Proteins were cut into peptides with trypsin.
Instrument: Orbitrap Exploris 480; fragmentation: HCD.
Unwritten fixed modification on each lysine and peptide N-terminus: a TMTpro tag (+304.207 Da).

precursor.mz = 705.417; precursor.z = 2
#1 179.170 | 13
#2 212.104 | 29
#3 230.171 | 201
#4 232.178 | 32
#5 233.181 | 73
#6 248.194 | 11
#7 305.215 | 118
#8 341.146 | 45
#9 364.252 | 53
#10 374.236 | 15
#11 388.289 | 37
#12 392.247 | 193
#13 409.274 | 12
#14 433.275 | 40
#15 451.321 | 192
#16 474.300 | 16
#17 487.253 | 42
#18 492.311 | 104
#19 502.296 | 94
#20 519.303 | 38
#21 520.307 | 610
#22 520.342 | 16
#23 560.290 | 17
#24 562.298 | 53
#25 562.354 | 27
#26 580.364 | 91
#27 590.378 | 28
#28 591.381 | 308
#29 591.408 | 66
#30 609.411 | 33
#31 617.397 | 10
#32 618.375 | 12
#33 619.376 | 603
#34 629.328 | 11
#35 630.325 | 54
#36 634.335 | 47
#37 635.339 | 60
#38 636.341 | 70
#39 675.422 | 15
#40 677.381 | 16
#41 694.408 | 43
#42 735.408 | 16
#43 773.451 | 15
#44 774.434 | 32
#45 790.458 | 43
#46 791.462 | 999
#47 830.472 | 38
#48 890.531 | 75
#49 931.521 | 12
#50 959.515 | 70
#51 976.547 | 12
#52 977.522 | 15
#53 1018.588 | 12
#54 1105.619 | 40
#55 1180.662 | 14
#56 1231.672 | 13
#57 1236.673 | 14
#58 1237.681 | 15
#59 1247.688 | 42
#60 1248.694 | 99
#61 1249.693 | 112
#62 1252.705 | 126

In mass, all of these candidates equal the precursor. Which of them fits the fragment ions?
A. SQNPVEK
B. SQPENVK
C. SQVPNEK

Option: C; peptide: SQVPNEK.

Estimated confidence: near certain, 99%
Fragment assignments: [(212.104, "int(PN)"), (305.215, "intact tag"), (341.146, "int(PNE)"), (364.252, "a1"), (392.247, "b1"), (451.321, "y1"), (492.311, "a2"), (502.296, "b2-H2O"), (520.307, "b2"), (562.354, "y2-H2O"), (580.364, "y2"), (591.381, "a3"), (619.376, "b3"), (677.381, "y3-NH3"), (694.408, "y3"), (773.451, "y4-H2O"), (774.434, "y4-NH3"), (791.462, "y4"), (830.472, "b5"), (890.531, "y5"), (931.521, "a6"), (959.515, "b6"), (1018.588, "y6")]